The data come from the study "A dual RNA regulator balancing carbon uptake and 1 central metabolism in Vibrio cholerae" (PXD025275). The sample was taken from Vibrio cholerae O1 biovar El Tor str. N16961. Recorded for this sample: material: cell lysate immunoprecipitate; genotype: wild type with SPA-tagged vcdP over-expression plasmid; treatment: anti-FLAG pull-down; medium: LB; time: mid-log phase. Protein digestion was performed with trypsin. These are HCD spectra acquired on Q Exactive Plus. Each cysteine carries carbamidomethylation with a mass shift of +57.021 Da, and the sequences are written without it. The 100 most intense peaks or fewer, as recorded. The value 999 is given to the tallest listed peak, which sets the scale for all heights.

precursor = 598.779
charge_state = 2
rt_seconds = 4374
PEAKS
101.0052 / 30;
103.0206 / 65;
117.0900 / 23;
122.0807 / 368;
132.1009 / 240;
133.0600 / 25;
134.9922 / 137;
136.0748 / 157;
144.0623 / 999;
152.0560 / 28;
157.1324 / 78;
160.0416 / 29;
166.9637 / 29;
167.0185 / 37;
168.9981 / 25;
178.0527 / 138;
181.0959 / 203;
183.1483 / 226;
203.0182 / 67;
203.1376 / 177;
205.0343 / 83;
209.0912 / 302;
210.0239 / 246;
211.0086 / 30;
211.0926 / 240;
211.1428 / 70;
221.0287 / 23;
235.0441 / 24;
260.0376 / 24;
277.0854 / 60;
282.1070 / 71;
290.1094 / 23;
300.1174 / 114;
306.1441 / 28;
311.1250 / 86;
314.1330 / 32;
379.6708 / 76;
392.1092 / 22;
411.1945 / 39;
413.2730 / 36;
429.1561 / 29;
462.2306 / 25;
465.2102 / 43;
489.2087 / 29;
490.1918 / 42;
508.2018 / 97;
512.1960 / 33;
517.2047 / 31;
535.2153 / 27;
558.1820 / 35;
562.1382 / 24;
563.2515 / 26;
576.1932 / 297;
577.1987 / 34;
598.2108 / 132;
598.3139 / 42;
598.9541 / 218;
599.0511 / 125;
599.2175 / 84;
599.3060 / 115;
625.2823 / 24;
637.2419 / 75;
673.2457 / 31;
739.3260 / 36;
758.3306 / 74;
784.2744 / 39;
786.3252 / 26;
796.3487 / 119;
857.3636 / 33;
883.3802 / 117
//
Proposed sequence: [Gln->pyro-Glu]-QPPSDEM[Oxidation]PIAI (0.99)
PTMs: cyclisation to pyroglutamate on the N-terminus and oxidation on M7
Matched intensity: 27%
Source protein: Multidrug resistance protein D (VC_A0214, Q9KMV4)
Protein positions: 404-414
Species: Vibrio cholerae
Measured neutral mass: 1195.543 Da
Assigned peaks:
ion	m/z
y1	132.1009
y2	203.1376
y4	413.2730
b2	209.0912
b3	306.1441
b5	508.2018
b6	637.2419
b7	784.2744
b5-H2O	490.1918
a2	181.0959
internal PSD-H2O	282.1070
internal PSD	300.1174
internal DEM[Oxidation]	392.1092
internal PSDE	429.1561
internal PSDEM[Oxidation]	576.1932
internal PPSDEM[Oxidation]	673.2457
internal PSDEM[Oxidation] isotope	577.1987